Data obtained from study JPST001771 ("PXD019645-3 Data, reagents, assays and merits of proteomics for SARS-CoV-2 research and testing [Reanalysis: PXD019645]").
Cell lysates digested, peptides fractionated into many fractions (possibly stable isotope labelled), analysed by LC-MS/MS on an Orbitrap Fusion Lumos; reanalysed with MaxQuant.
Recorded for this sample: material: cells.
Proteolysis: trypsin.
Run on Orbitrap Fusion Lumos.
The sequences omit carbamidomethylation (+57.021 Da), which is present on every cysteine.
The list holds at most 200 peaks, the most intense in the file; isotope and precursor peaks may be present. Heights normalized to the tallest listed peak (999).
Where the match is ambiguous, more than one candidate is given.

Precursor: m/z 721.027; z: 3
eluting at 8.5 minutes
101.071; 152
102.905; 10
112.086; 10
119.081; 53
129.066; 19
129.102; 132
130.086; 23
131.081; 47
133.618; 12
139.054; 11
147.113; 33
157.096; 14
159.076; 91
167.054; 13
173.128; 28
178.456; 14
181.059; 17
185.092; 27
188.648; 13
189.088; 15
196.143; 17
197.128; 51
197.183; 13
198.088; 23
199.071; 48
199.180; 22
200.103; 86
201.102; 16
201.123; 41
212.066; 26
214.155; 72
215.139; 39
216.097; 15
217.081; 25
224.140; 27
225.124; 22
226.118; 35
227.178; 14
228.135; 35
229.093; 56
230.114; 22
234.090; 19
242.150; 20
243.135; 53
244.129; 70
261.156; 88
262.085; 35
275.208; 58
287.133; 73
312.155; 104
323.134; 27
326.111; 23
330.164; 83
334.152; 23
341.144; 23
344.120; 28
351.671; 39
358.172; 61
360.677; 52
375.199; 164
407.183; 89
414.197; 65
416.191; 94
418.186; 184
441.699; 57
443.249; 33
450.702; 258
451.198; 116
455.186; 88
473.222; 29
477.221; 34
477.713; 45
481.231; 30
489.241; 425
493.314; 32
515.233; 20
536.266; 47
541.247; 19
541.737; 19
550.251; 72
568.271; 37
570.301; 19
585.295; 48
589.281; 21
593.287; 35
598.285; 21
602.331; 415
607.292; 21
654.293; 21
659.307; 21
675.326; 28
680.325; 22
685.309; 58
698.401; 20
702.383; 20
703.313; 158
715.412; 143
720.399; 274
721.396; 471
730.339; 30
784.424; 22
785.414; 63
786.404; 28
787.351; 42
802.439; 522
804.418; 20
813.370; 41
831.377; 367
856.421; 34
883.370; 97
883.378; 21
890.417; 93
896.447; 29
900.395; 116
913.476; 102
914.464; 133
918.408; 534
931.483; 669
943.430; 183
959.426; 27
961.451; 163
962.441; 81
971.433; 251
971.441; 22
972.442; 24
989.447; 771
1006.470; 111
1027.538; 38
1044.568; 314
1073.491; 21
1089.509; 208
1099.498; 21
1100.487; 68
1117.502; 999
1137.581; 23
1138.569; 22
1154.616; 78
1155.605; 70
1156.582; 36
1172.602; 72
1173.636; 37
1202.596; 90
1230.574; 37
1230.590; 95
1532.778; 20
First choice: TCRPSTQSAQIESLLNNNK, 99%
Modifications: only the fixed ones; Formula: C87H149N29O33S; Calculated mass: 2160.0593 Da; Matched intensity: 73%; Bonds covered: 14 of 18
Fragment ions: 147.11 is y1, 261.16 is y2, 131.08 is y2²⁺, 375.20 is y3, 489.24 is y4, 715.41 is y6, 802.44 is y7, 931.48 is y8, 1044.57 is y9, 262.09 is b2, 418.19 is b3, 703.31 is b6, 831.38 is b7, 416.19 is b7²⁺, 918.41 is b8, 989.45 is b9, 1117.50 is b10, 1230.59 is b11, 680.33 is b12²⁺, 129.10 is y1-H2O, 130.09 is y1-NH3, 244.13 is y2-NH3, 358.17 is y3-NH3, 585.30 is y5-NH3, 784.42 is y7-H2O, 785.41 is y7-NH3, 913.48 is y8-H2O, 914.46 is y8-NH3, 1027.54 is y9-NH3, 1154.62 is y10-H2O, 1155.61 is y10-NH3, 685.31 is b6-H2O, 813.37 is b7-H2O, 407.18 is b7-H2O²⁺, 900.40 is b8-H2O, 450.70 is b8-H2O²⁺, 451.20 is b8-NH3²⁺, 971.43 is b9-H2O, 1099.50 is b10-H2O, 1100.49 is b10-NH3, 550.25 is b10-H2O²⁺, 234.09 is a2, 675.33 is a6, 890.42 is a8, 961.45 is a9, 1089.51 is a10, 1202.60 is a11, 157.10 is internal PS-CO, 159.08 is internal SA, 173.13 is internal SL-CO, 185.09 is internal PS, 189.09 is internal ST, 198.09 is internal QS-H2O, 199.07 is internal ES-H2O, 200.10 is internal AQ, 201.12 is internal SL, 214.16 is internal QI-CO, 215.14 is internal IE-CO, 216.10 is internal QS, 217.08 is internal ES, 225.12 is internal IE-H2O, 228.14 is internal LN, 229.09 is internal NN, 230.11 is internal TQ, 242.15 is internal QI, 243.14 is internal IE, 287.13 is internal QSA, 312.16 is internal IES-H2O, 330.16 is internal IES, 414.20 is internal PSTQ, 443.25 is internal IESL, 101.07 is Q immonium, 112.09 is R-NH3 immonium, 972.44 is b9-H2O+i